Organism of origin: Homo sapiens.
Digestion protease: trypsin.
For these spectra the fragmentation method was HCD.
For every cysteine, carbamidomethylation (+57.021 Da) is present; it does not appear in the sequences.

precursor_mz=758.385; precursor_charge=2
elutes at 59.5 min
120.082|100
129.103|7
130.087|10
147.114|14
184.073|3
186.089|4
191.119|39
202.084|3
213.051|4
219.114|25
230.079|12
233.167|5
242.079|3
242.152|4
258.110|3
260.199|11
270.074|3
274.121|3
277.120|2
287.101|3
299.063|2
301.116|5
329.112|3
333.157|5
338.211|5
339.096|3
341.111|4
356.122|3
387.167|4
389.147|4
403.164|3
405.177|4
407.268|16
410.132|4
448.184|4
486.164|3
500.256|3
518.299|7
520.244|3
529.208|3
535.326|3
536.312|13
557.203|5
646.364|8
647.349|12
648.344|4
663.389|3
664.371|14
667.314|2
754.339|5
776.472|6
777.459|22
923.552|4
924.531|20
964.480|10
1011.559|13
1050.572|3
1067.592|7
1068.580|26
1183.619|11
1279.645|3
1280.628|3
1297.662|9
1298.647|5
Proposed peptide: FANDGSFLQQ[Deamidated]FLK
Probability: 0.90
Other candidates: FANDGSFLQ[Deamidated]QFLK, 0.10
Same sequence; the site is what is uncertain.
Formula: C71H102N16O21
Theoretical neutral mass: 1514.7405 Da
Share of listed intensity explained: 77%
Backbone bonds with an ion: 11 of 12
Taxon: Homo sapiens
Assignments (top candidate):
  120.082 imm. F
  191.119 a2
  1068.580 y9
  219.114 b2
  777.459 y6
  924.531 y7
  407.268 y3
  147.114 y1
  664.371 y5
  536.312 y4
  1011.559 y8
  647.349 y5-NH3
  230.079 int. ND
  1183.619 y10
  260.199 y2
  130.087 y1-NH3
  1297.662 y11
  518.299 y4-H2O
  129.103 y1-H2O
  333.157 b3
  301.116 int. AND
  186.089 int. AN
  448.184 b4
  405.177 int. QQ[Deamidated]F
  242.152 int. LQ
  1280.628 y11-NH3
  287.101 int. NDG
  1050.572 y9-H2O
  202.084 int. ND-CO
  1279.645 y11-H2O
  258.110 int. QQ[Deamidated]
  277.120 int. Q[Deamidated]F